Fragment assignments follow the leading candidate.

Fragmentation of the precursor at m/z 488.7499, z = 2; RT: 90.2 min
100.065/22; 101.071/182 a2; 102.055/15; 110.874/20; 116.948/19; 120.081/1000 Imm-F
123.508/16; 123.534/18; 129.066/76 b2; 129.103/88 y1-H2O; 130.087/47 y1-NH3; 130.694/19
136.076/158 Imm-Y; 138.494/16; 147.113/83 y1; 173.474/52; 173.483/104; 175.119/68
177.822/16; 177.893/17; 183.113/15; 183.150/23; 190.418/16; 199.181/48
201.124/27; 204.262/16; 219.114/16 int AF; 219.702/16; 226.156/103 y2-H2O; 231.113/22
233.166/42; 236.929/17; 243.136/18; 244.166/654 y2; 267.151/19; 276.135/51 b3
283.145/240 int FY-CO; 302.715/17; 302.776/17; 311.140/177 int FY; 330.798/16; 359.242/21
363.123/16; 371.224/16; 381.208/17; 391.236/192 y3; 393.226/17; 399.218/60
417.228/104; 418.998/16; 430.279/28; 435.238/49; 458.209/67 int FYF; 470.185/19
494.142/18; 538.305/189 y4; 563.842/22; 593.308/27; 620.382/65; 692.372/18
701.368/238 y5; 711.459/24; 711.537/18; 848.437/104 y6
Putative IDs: {"GAFYFFPK": "near certain, 99%"}
Mods: none
Molecular formula: C52H65N9O10
Monoisotopic mass: 975.4854 Da
Matched intensity: 74%
Protein match: Aminotransferase (DVU_0841, Q72DT8)

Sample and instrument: Source species: Nitratidesulfovibrio vulgaris str. Hildenborough. Recorded for this sample: strain: Hildenborough DSM 644; material: whole cell pellet; treatment: no sulfamethoxazole; dose: 0 µM; medium: hydrogen, acetate, sulfate; time: day 31, late stationary phase; extract: tryptic digest of crude extract. Enzyme used for proteolysis: trypsin. Note that the data were acquired on Orbitrap Fusion with HCD fragmentation.